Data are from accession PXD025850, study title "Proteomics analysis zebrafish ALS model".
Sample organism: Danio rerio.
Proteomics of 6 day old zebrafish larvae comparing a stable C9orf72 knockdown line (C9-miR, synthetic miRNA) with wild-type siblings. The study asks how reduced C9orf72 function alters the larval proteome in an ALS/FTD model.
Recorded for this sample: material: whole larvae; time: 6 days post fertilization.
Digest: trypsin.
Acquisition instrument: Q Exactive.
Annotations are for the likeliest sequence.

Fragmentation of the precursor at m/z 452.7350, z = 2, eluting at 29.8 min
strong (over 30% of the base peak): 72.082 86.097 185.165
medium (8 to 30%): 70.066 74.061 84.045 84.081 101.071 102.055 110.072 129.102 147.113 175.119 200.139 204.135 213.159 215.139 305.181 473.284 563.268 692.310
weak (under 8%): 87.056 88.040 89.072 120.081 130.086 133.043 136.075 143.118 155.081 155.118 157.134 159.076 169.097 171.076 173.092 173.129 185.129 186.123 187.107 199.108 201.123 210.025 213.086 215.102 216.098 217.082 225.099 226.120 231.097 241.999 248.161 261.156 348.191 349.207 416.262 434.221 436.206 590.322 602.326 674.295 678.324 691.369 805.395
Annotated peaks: y(1) (147.113) | y(2) (204.135) | y(3) (305.181) | y(4) (434.221) | y(5) (563.268) | y(6) (692.310) | y(7) (805.395) | b(2) (213.159) | y(1)-H2O (129.102) | y(1)-NH3 (130.086) | y(2)-H2O (186.123) | y(2)-NH3 (187.107) | y(6)-H2O (674.295) | a(2) (185.165) | int(TG) (159.076) | int(ET-H2O) (213.086) | int(ET) (231.097) | imm V (72.082) | imm T (74.061) | imm E-H2O (84.045) | imm K-NH3 (84.081) | imm L/I (86.097) | imm E (102.055)
Likeliest peptide: VLEEETGK - almost certain, 99%
PTMs: none
Molecular formula: C38H65N9O16
Mass error: +0.6 ppm
Matched intensity: 68%
Bonds covered: 7 of 7
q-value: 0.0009
Protein: 5-oxoprolinase (oplah, E7F6Z6)
Protein positions: 54-61
Species: Danio rerio
Stretches of unproven order: none